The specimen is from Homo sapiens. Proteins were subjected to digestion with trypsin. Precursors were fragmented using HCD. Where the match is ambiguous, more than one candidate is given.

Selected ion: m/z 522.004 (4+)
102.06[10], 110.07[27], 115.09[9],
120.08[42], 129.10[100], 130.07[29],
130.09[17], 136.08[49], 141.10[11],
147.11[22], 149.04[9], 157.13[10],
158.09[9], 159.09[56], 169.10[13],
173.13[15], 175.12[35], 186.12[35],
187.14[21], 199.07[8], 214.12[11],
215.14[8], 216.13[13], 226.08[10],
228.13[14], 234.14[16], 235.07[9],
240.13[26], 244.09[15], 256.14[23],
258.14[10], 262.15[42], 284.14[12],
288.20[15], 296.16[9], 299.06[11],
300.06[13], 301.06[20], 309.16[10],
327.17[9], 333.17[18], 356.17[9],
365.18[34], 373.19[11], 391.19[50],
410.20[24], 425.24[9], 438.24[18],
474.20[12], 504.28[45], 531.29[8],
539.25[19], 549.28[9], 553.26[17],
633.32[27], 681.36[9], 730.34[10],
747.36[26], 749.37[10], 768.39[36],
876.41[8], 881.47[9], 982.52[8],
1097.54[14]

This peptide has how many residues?
It has 18 residues.

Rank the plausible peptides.
* EKSM(ox)PWNVDTLSKDGFSK [0.99]

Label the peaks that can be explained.
y1 (147.11) | y2 (234.14) | y4 (438.24) | y5 (553.26) | y6 (681.36) | y7 (768.39) | y8 (881.47) | y9 (982.52) | y10 (1097.54) | y10^2 (549.28) | b2 (258.14) | y1-H2O (129.10) | y1-NH3 (130.09) | y2-H2O (216.13) | b2-H2O (240.13) | b3-H2O (327.17) | b4-H2O (474.20) | a1 (102.06) | imm. F (120.08) | imm. W (159.09)

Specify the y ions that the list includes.
y1, y2, y4, y5, y6, y7, y8, y9 and y10.

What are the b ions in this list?
b2.

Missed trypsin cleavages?
Missed cleavages: 2; C-terminal to K2 and K13.